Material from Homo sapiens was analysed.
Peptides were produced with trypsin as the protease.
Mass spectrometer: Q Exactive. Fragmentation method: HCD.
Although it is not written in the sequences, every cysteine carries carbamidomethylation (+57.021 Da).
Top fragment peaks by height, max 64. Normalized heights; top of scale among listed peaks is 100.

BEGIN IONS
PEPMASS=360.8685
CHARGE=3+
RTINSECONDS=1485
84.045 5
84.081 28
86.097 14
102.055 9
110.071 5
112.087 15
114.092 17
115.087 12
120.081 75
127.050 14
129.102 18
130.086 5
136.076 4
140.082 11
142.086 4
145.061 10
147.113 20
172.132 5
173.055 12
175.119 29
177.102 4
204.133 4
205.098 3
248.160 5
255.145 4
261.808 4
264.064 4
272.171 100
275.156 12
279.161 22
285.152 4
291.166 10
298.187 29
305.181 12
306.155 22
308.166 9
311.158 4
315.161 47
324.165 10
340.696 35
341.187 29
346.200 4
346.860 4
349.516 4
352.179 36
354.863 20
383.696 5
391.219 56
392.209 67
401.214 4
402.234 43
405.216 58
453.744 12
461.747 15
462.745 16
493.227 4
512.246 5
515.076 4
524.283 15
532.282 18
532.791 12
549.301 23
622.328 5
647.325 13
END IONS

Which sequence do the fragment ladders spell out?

The 3+ precursor at m/z 360.8685 corresponds to a neutral mass of 1079.584 Da.

Beginning at water plus a proton (19.018), read the y ions from the C-terminus:
y1 175.119: +156.101 = R
y2 272.171: +97.052 = P
y3 401.214: +129.043 = E
Last y ion to MH+: 679.38 = residues left unassigned

Here is the b series, read from the N-terminus and starting from a proton (1.007):
b1 142.086: +141.079 = L/I with the terminal +27.99
b2 298.187: +156.101 = R
b4 524.283: +226.096 = a gap that fits E + P (order open)

The complement of y 401.214 lies 156.10 from b 524.283: R

Together the steps give (fo)-LR[226.096]REPR, with each open stretch written as its mass. Leu and Ile weigh the same, so both are written L.

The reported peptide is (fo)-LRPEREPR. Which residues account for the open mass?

226.096 Da is PE, whose residues add up to 226.095.
The peptide's calculated mass is 1079.584 Da.

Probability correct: 0.85
Explained peaks:
- immonium E-H2O, 84.045
- immonium L/I, 86.097
- immonium E, 102.055
- immonium R-NH3, 112.087
- a1, 114.092
- b1, 142.086
- y1, 175.119
- y2-NH3, 255.145
- y6³⁺, 261.808
- y2, 272.171
- y4²⁺, 279.161
- b2, 298.187
- b5²⁺, 340.696
- precursor-H2O³⁺, 354.863
- y6-NH3²⁺, 383.696
- y6²⁺, 392.209
- y3, 401.214
- b6²⁺, 405.216
- b7²⁺, 453.744
- y7-NH3²⁺, 461.747
- internal-PERE, 512.246
- b4, 524.283